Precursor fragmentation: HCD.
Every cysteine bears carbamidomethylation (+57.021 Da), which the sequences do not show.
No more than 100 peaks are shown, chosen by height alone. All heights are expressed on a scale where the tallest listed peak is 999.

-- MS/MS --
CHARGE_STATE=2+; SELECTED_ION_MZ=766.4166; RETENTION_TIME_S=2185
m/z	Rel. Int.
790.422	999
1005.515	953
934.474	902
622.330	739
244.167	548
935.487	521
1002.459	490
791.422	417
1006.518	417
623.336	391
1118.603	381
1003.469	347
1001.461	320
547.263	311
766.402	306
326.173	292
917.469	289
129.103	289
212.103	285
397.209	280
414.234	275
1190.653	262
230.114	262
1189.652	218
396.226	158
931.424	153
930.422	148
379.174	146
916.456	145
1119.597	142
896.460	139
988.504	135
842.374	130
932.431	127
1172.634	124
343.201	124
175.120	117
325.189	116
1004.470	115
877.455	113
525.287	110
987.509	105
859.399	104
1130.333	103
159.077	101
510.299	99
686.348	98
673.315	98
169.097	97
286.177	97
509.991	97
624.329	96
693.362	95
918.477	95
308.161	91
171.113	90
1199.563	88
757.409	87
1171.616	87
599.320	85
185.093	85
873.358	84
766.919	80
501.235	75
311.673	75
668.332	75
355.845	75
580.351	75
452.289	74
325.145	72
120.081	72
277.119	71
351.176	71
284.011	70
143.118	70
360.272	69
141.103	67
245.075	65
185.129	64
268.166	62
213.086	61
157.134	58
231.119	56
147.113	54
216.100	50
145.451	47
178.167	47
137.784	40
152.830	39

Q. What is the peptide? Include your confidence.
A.
1. QTLALAGSPAPSGHPK [0.99]

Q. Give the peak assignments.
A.
y1-H2O: 129.103
internal PA-CO: 141.103
y1: 147.113
internal LA-CO: 157.134
internal PA: 169.097
internal SP: 185.093
internal LA: 185.129
b2-H2O: 212.103
b2-NH3: 213.086
internal AGS: 216.100
b2: 230.114
b2 isotope: 231.119
y2: 244.167
internal TLA-H2O: 268.166
internal TLA: 286.177
b3-H2O: 325.189
b3-NH3: 326.173
b3: 343.201
internal PSGH: 379.174
b4-H2O: 396.226
b4-NH3: 397.209
b4: 414.234
b5-NH3: 510.299
y5: 525.287
internal PAPSGH: 547.263
b6-H2O: 580.351
y6: 622.330
y6 isotope: 623.336
y7: 693.362
precursor-H2O++: 757.409
y8: 790.422
y8 isotope: 791.422
y9: 877.455
y10-H2O: 916.456
y10: 934.474
y11-H2O: 987.509
y11-NH3: 988.504
y11: 1005.515
y11 isotope: 1006.518
y12: 1118.603
y12 isotope: 1119.597
y13-H2O: 1171.616
y13: 1189.652
y13 isotope: 1190.653

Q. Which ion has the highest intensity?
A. m/z 790.422 is assigned as y8, that is, the last 8 residues (PAPSGHPK), charge 1+.